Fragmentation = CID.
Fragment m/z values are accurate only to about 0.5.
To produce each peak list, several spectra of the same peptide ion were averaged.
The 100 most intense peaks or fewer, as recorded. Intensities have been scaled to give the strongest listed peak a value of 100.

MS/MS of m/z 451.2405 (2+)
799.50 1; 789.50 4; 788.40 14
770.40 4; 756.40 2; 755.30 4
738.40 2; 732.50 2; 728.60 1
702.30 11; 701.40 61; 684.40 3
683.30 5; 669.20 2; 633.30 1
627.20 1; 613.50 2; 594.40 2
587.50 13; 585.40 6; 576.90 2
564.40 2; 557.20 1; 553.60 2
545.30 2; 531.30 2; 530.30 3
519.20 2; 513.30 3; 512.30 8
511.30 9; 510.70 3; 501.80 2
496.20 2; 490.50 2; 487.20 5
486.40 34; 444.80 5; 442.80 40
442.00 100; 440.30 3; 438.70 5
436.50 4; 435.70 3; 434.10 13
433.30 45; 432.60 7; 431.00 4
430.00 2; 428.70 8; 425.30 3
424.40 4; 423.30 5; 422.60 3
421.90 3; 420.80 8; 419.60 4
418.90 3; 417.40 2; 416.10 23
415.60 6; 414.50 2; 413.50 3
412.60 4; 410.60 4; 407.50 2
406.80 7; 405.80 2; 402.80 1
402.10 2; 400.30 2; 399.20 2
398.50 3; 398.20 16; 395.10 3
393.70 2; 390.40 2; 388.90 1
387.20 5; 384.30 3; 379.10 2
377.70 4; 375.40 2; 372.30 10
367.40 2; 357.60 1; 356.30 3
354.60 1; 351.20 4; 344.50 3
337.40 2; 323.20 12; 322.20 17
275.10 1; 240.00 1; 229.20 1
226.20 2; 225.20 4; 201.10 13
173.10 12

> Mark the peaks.
372.30 y3, 486.40 y4, 587.50 y5, 701.40 y6, 788.40 y7, 201.10 b2, 416.10 b4, 530.30 b5, 755.30 b7, 770.40 y7-H2O, 398.20 b4-H2O, 738.40 b7-NH3, 173.10 a2, 442.00 prec-H2O^2+, 487.20 y4 isotope, 702.30 y6 isotope, 756.40 b7 isotope, 789.50 y7 isotope

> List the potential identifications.
  ISNTNPQK [99%]

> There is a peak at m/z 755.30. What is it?
m/z 755.30 is b7: the first 7 residues (ISNTNPQ), charge 1+.

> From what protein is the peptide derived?
Elongator complex protein 4 (elp4, Q9USP1), residues 346 to 353.

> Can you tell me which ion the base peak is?
That's prec-H2O^2+ at m/z 442.00, in other words the whole peptide after loss of water.

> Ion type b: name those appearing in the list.
b2, b4, b5 and b7.